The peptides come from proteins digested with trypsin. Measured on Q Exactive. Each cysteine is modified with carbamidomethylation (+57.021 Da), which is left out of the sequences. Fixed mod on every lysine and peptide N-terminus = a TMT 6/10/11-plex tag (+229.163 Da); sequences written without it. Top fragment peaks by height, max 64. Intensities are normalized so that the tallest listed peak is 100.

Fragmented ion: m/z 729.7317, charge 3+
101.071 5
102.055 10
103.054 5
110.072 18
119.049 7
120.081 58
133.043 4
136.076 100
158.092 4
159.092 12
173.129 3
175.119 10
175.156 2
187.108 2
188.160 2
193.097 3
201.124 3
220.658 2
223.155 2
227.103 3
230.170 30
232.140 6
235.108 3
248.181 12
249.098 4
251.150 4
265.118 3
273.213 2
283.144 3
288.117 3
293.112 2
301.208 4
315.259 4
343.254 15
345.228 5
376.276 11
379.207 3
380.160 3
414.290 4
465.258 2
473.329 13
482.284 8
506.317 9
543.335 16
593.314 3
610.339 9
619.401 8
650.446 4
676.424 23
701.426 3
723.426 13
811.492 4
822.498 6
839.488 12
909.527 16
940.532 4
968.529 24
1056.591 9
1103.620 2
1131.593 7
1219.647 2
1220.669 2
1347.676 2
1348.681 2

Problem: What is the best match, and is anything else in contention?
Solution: LYLGYEYFSVIQHLGR
Conf.: very strong, 99%

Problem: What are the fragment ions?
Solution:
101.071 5 Imm-Q
102.055 10 Imm-E
103.054 5 unassigned
110.072 18 Imm-H
119.049 7 unassigned
120.081 58 Imm-F
133.043 4 unassigned
136.076 100 Imm-Y
158.092 4 y1-NH3+
159.092 12 unassigned
173.129 3 unassigned
175.119 10 y1+
175.156 2 unassigned
187.108 2 int(SV)
188.160 2 unassigned
193.097 3 unassigned
201.124 3 unassigned
220.658 2 unassigned
223.155 2 int(HL-CO)
227.103 3 unassigned
230.170 30 tag ion
232.140 6 y2+
235.108 3 int(FS)
248.181 12 unassigned
249.098 4 unassigned
251.150 4 int(HL)
265.118 3 int(YE-CO)
273.213 2 unassigned
283.144 3 unassigned
288.117 3 unassigned
293.112 2 int(YE)
301.208 4 unassigned
315.259 4 a1+
343.254 15 b1+
345.228 5 y3+
376.276 11 unassigned
379.207 3 int(IQH)
380.160 3 unassigned
414.290 4 unassigned
465.258 2 y4-NH3+
473.329 13 unassigned
482.284 8 y4+
506.317 9 b2+
543.335 16 unassigned
593.314 3 y5-NH3+
610.339 9 y5+
619.401 8 b3+
650.446 4 unassigned
676.424 23 b4+
701.426 3 unassigned
723.426 13 y6+
811.492 4 a5+
822.498 6 y7+
839.488 12 b5+
909.527 16 y8+
940.532 4 a6+
968.529 24 b6+
1056.591 9 y9+
1103.620 2 unassigned
1131.593 7 b7+
1219.647 2 y10+
1220.669 2 unassigned
1347.676 2 b9-H2O+
1348.681 2 b9-H2O+ 13C